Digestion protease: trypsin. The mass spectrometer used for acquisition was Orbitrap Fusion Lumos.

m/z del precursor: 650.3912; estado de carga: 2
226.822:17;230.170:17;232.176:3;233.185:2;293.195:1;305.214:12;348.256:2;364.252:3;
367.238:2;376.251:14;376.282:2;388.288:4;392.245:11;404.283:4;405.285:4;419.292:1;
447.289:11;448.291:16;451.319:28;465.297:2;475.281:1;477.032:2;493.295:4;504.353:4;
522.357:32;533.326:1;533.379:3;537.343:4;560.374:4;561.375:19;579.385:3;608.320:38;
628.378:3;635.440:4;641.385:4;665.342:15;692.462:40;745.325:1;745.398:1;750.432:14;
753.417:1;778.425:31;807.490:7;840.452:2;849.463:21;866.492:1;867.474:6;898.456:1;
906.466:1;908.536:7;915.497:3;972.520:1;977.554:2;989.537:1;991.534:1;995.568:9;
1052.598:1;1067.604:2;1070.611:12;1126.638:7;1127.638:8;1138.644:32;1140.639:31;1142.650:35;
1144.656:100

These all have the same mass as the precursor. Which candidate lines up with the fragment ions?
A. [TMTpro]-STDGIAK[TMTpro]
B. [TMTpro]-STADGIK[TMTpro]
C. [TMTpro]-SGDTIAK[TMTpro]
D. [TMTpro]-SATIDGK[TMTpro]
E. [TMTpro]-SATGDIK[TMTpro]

A = [TMTpro]-STDGIAK[TMTpro]. b and y ions matched to peaks: 12 for A, 6 for B, 8 for C, 4 for D and 4 for E.

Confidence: 99%
Fragment annotation:
  451.32 y1
  522.36 y2
  635.44 y3
  692.46 y4
  807.49 y5
  908.54 y6
  392.25 b1
  493.30 b2
  608.32 b3
  665.34 b4
  778.43 b5
  849.46 b6
  475.28 b2-H2O
  364.25 a1
  465.30 a2
  750.43 a5
  641.39 precursor-H2O^2
  305.21 cleaved tag